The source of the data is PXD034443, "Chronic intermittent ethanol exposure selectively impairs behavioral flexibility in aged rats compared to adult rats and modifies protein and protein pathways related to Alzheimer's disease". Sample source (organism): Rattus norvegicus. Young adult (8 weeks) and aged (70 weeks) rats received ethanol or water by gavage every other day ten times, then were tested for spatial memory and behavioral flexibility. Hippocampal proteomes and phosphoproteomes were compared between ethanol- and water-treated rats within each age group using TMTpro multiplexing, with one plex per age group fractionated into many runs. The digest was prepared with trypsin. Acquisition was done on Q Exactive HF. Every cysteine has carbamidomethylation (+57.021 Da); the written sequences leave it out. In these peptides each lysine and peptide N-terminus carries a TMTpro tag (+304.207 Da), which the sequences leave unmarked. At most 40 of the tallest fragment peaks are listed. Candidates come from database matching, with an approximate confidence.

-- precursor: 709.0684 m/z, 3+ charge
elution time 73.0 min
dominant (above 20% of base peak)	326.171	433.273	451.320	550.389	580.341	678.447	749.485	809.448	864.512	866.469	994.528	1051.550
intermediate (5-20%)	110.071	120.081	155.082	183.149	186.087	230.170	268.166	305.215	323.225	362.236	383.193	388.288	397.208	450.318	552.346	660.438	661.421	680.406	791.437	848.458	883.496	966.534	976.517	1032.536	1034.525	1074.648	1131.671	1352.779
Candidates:
1. GAFQTGQGPLDAQVK (0.99)
Elemental formula: C82[13C]14H155N21[15N]4O28; Theoretical neutral mass: 2124.1824 Da; Intensity explained: 90%; Cleavages seen: 12 of 14; Source protein: Dual E2 ubiquitin-conjugating enzyme/E3 ubiquitin-protein ligase BIRC6 (Birc6, A0A0G2JZ53); Residues: 2914-2928; Taxon: Rattus norvegicus; Precursor neutral mass: 2124.183 Da; Residues the ladder does not order: Q4-T5, P9-L10
Labelled peaks: 120.081 (immonium F); 155.082 (internal-GP); 186.087 (internal-GQ); 268.166 (internal-GPL); 305.215 (tag ion); 326.171 (internal-PLD); 362.236 (b1); 383.193 (internal-GPLD); 397.208 (internal-PLDA); 433.273 (b2); 451.320 (y1); 550.389 (y2); 552.346 (a3); 580.341 (b3); 660.438 (y3-H2O); 661.421 (y3-NH3); 678.447 (y3); 749.485 (y4); 791.437 (b5-H2O); 809.448 (b5); 848.458 (b6-H2O); 864.512 (y5); 866.469 (b6); 966.534 (a7); 976.517 (b7-H2O); 994.528 (b7); 1034.525 (b8-NH3); 1051.550 (b8); 1074.648 (y7); 1131.671 (y8)